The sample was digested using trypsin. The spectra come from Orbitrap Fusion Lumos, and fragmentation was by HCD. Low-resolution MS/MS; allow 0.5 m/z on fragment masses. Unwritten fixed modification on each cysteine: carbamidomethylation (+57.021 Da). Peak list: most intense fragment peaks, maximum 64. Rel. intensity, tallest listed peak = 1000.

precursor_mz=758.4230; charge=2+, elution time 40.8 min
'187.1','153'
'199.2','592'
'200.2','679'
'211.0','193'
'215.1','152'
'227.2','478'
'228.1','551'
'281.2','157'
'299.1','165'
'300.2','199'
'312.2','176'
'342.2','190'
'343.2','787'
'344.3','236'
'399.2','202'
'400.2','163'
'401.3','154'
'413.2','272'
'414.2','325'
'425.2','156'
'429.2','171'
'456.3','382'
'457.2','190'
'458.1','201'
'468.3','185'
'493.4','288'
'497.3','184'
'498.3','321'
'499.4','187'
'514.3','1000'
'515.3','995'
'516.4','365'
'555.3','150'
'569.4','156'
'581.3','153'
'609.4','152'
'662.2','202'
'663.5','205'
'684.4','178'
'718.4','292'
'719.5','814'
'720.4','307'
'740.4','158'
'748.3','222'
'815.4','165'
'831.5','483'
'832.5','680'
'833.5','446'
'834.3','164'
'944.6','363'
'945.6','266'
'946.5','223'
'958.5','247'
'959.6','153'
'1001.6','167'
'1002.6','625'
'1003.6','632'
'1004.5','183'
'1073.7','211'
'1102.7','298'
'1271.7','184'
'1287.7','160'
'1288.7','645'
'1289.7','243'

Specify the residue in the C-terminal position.
K = lysine.

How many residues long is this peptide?
13 residues.

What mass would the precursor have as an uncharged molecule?
The value is 1514.831 Da, the product of (m/z − 1.00728) and 2.

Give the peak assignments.
y3 +PVK 343.2, y4 +I 456.3, y6 +EV 684.4, y7 +F 831.5, y8 +L 944.6, y9 +E 1073.7, y11 +NT 1288.7, b2 +NL 228.1, b3 +N 342.2, b7 832.5, y11-NH3 1271.7, b2-NH3 211.0, b4-H2O 425.2, b5-NH3 555.3, b7-NH3 815.4, a2 200.2, b7 M+1 833.5, y8 M+1 945.6, y11 M+1 1289.7

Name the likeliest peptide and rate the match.
NLNTELFEVIPVK [99%]

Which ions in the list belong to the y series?
y3, y4, y6, y7, y8, y9 and y11.

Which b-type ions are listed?
b2, b3 and b7.

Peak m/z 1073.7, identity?
The identity of the m/z 1073.7 peak is y9: the last 9 residues (ELFEVIPVK), charge 1+.